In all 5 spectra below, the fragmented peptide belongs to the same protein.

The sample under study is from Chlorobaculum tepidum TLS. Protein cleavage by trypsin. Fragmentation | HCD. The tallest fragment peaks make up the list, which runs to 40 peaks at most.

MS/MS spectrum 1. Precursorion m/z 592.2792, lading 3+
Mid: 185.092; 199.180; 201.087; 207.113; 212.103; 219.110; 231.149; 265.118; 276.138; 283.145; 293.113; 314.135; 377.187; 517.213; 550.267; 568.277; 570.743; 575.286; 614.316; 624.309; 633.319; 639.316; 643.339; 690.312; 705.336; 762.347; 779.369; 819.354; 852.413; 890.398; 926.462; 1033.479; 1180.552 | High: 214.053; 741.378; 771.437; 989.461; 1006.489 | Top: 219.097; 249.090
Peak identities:
219.10,y2 +AE
249.09,b2 +TM(ox)
377.19,b3 +K
575.29,b5 +PT
690.31,b6 +D
819.35,b7 +E
989.46,b9 +GL
705.34,b12(2+) +KEY
201.09,y2-H2O
185.09,b2-CH4SO
314.14,int PTD
568.28,int KEYF
Best hit: TM(ox)KPTDEGLKEYFAE
P(correct): 99%

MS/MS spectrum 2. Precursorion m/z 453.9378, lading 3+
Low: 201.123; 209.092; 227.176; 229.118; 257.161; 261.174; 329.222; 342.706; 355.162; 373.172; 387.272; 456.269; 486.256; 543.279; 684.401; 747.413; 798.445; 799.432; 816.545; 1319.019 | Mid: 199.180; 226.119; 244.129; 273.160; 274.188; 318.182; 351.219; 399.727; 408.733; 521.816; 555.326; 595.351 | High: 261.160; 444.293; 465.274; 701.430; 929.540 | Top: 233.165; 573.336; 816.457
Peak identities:
274.19,y2 +VR
387.27,y3 +I
444.29,y4 +G
573.34,y5 +E
701.43,y6 +K
351.22,y6(2+)
816.46,y7 +D
408.73,y7(2+)
929.54,y8 +I
465.27,y8(2+)
521.82,y9(2+) +L
595.35,y10(2+) +F
318.18,b3 +GLF
257.16,y2-NH3
555.33,y5-H2O
684.40,y6-NH3
342.71,y6-NH3(2+)
798.45,y7-H2O
799.43,y7-NH3
399.73,y7-H2O(2+)
456.27,y8-H2O(2+)
199.18,int LI-CO
201.12,int ID-CO
227.18,int LI
229.12,int ID
233.17,int LF-CO
244.13,int DK
261.16,int LF
355.16,int DKE-H2O
373.17,int DKE
486.26,int IDKE
Best hit: GLFLIDKEGIVR
P(correct): 99%

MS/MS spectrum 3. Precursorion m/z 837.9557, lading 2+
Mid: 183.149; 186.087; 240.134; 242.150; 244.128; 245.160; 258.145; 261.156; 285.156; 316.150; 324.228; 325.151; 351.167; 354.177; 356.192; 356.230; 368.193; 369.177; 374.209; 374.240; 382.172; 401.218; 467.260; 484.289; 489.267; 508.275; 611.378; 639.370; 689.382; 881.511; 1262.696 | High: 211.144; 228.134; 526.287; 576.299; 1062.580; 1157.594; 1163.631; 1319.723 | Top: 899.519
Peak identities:
261.16,y2 +NK
374.24,y3 +I
489.27,y4 +D
576.30,y5 +S
689.38,y6 +I
899.52,y8 +PL
1062.58,y9 +Y
1163.63,y10 +T
1262.70,y11 +V
1319.72,y12 +G
228.13,b3 +GGI
356.19,b4 +Q
244.13,y2-NH3
356.23,y3-H2O
881.51,y8-H2O
183.15,int PL-CO
186.09,int QG
211.14,int PL
240.13,int GVT-H2O
242.15,int IQ
258.15,int GVT
285.16,int QGV
316.15,int ISD
324.23,int PLI
374.21,int YPL
526.29,int PLISD
639.37,int PLISDI
Best hit: GGIQGVTYPLISDINK
P(correct): 99%

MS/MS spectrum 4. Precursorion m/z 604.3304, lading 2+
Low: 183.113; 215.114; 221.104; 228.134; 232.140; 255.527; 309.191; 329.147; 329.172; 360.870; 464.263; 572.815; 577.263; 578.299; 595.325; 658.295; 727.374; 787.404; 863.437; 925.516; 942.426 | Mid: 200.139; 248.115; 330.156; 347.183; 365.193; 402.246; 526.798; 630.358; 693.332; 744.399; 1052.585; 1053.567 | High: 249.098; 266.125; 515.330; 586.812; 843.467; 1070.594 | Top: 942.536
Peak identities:
232.14,y2 +GR
402.25,y4 +GI
515.33,y5 +L
630.36,y6 +D
744.40,y7 +N
843.47,y8 +V
942.54,y9 +V
1070.59,y10 +Q
266.13,b2 +HQ
365.19,b3 +V
464.26,b4 +V
578.30,b5 +N
693.33,b6 +D
863.44,b8 +LG
215.11,y2-NH3
727.37,y7-NH3
925.52,y9-NH3
1052.59,y10-H2O
1053.57,y10-NH3
526.80,y10-H2O(2+)
248.12,b2-H2O
249.10,b2-NH3
347.18,b3-H2O
595.33,prec-H2O(2+)
200.14,int QV-CO
228.13,int QV
329.15,int VND
Best hit: HQVVNDLGIGR
P(correct): 99%

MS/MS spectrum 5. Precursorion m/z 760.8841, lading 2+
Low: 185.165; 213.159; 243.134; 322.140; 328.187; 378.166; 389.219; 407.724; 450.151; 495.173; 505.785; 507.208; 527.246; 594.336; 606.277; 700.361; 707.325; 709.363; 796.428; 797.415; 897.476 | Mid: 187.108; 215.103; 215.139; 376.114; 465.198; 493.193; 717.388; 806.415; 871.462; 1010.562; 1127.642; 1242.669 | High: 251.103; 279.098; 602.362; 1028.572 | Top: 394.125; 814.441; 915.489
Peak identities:
602.36,y6
717.39,y7 +D
814.44,y8 +P
407.72,y8(2+)
915.49,y9 +T
1028.57,y10 +L
1127.64,y11 +V
1242.67,y12 +D
279.10,b2 +DY
394.13,b3 +D
493.19,b4 +V
606.28,b5 +L
707.33,b6 +T
700.36,y7-NH3
796.43,y8-H2O
797.42,y8-NH3
897.48,y9-H2O
1010.56,y10-H2O
505.79,y10-H2O(2+)
376.11,b3-H2O
251.10,a2
465.20,a4
185.17,int VL-CO
187.11,int SV
213.16,int VL
215.10,int DV
215.14,int LT
328.19,int DVL
378.17,int YDV
527.25,int PDGSVA
Best hit: DYDVLTPDGSVALR
P(correct): 99%

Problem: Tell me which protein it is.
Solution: Thioredoxin peroxidase (CT1492, Q8KCD0).

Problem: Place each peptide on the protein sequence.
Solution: GGIQGVTYPLISDINK (93-108), DYDVLTPDGSVALR (113-126), GLFLIDKEGIVR (127-138), HQVVNDLGIGR (139-149), TMKPTDEGLKEYFAE (181-195).

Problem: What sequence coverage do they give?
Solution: Together they cover 68 out of 195 residues (35%).